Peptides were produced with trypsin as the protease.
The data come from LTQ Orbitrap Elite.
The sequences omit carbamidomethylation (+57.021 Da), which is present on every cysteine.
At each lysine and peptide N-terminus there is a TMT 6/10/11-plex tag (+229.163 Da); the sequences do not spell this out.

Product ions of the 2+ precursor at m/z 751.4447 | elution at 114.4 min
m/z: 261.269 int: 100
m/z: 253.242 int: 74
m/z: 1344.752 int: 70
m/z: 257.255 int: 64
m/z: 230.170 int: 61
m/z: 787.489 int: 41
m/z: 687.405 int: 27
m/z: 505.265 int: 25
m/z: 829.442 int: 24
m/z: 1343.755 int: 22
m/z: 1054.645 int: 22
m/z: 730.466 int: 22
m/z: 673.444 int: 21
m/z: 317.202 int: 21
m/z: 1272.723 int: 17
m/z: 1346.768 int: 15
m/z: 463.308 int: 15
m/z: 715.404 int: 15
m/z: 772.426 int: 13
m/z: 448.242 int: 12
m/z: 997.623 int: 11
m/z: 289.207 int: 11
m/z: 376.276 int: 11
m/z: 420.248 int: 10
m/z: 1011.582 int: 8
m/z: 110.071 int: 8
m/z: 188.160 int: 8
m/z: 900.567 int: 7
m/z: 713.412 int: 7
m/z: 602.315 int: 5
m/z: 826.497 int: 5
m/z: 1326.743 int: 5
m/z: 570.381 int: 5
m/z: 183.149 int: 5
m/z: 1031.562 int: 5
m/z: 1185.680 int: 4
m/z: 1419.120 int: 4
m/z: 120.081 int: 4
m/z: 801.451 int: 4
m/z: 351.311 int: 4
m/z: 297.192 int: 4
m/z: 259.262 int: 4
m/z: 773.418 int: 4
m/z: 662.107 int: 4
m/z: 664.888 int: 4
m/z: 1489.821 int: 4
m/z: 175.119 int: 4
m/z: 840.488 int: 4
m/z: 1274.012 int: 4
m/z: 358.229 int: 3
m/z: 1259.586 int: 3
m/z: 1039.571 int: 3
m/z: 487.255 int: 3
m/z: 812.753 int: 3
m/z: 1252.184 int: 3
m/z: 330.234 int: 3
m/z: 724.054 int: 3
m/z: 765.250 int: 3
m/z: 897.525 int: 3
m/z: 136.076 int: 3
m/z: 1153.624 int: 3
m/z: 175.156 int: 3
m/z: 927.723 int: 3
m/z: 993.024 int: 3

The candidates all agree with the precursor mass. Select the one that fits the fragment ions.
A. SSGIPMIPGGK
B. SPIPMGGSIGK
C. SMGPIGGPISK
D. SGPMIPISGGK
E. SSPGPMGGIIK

Candidate C: SMGPIGGPISK.

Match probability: 0.99
Interpreted peaks: {"y1": 376.276, "y2": 463.308, "y4": 673.444, "y5": 730.466, "y6": 787.489, "y7": 900.567, "y8": 997.623, "y9": 1054.645, "y10": 1185.680, "b1": 317.202, "b2": 448.242, "b3": 505.265, "b4": 602.315, "b5": 715.404, "b6": 772.426, "b7": 829.442, "b9": 1039.571, "b3-H2O": 487.255, "a1": 289.207, "a2": 420.248, "a5": 687.405, "a7": 801.451, "a9": 1011.582, "whole tag": 230.170}